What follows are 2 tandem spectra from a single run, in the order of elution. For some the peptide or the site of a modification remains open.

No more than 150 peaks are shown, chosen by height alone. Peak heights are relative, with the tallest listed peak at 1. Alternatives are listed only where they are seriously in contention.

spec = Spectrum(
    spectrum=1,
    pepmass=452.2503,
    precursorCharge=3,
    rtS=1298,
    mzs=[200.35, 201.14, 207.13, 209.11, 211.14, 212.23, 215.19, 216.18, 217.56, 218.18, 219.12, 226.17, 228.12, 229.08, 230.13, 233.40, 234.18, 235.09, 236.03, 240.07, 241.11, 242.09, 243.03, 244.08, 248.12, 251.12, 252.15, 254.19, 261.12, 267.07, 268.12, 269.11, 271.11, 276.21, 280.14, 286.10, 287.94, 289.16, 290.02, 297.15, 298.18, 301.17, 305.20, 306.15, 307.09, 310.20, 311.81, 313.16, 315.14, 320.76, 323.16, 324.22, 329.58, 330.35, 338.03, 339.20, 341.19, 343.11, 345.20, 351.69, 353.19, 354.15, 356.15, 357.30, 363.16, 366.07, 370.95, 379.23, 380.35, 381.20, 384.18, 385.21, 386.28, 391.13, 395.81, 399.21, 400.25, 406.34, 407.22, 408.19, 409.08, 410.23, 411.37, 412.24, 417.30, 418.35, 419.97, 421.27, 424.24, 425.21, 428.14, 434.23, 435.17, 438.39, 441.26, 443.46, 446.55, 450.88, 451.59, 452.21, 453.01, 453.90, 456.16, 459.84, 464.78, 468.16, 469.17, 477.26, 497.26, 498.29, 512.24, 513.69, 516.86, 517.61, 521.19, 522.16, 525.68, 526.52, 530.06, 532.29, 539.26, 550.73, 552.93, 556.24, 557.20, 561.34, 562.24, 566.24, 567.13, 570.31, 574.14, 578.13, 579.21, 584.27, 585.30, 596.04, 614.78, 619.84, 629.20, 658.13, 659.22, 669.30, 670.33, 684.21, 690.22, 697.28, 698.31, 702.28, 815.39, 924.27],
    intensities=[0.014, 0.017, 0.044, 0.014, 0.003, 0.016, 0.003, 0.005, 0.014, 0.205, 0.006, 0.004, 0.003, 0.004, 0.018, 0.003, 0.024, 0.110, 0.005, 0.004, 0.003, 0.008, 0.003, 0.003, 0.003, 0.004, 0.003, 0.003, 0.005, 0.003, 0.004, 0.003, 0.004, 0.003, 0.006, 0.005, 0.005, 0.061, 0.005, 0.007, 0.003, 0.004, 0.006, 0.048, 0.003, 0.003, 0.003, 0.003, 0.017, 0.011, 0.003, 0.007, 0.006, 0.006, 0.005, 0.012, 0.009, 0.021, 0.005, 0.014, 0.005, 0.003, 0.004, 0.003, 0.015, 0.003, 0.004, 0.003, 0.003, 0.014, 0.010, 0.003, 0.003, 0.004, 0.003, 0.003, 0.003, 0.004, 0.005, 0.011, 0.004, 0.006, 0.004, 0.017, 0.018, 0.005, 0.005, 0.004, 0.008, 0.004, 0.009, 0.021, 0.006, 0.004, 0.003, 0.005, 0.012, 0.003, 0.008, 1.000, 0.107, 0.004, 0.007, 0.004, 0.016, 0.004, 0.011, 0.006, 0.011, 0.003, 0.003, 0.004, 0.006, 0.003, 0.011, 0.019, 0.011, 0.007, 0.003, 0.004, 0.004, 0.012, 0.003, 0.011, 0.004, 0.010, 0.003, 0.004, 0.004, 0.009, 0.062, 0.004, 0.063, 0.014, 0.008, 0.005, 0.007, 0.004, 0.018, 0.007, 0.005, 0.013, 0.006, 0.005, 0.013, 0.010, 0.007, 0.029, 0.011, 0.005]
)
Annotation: 234.18 -> y2, 305.20 -> y3, 521.19 -> y5, 522.16 -> y10(2+), 384.18 -> b4, 497.26 -> b5, 584.27 -> b6, 385.21 -> b4 13C, 498.29 -> b5 13C
Leading candidate: RVGAISIHTDASK
Chance of being right: 70%

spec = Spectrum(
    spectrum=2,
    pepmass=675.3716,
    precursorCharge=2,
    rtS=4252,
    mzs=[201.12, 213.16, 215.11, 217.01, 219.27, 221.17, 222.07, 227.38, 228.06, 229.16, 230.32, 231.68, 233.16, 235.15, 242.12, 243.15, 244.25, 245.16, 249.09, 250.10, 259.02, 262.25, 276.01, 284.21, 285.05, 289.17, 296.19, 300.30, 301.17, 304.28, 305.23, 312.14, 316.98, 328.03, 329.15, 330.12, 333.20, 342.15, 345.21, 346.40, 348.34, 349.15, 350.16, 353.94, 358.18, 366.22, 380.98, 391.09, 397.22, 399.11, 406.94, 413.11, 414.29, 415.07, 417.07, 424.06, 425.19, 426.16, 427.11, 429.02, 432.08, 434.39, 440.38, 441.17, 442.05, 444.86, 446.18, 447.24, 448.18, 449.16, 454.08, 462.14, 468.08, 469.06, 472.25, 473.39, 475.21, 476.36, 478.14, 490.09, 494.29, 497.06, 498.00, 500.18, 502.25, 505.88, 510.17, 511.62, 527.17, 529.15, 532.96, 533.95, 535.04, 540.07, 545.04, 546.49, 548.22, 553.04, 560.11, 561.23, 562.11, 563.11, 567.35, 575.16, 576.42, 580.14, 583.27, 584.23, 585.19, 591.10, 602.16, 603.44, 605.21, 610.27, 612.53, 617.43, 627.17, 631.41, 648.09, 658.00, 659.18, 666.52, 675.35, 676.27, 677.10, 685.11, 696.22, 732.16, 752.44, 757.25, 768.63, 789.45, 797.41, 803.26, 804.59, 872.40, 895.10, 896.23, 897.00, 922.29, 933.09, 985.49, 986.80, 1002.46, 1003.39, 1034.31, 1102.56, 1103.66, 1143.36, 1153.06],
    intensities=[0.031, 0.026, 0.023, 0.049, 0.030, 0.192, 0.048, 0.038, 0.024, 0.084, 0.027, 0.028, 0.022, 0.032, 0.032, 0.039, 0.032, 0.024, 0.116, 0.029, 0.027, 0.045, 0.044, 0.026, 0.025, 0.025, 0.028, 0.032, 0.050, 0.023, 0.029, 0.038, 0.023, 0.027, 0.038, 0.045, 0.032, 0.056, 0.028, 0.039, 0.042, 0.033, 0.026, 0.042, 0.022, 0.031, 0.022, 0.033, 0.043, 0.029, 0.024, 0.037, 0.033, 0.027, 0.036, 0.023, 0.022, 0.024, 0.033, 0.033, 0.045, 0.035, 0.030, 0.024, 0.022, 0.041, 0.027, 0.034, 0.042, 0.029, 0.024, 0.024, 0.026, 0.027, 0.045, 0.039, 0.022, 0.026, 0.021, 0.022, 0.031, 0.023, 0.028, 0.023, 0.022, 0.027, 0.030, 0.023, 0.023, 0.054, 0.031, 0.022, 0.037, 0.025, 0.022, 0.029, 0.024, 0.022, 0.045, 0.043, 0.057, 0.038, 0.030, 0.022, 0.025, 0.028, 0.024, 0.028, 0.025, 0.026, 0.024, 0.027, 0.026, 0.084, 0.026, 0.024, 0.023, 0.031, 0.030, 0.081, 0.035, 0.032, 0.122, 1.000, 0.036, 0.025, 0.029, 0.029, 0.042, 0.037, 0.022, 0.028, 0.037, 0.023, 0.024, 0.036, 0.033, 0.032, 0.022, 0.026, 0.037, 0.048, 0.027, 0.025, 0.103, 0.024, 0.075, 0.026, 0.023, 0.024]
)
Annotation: none made
Leading candidate: unassigned

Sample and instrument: Origin (species): Bacillus subtilis subsp. subtilis NCIB 3610 = ATCC 6051 = DSM 10. Recorded for this sample: strain: NCIB 3610; material: pellicle biofilm cells; time: 32 h. The peptides result from digestion with trypsin. For these spectra the fragmentation method was HCD. Fragment m/z values are accurate only to about 0.5.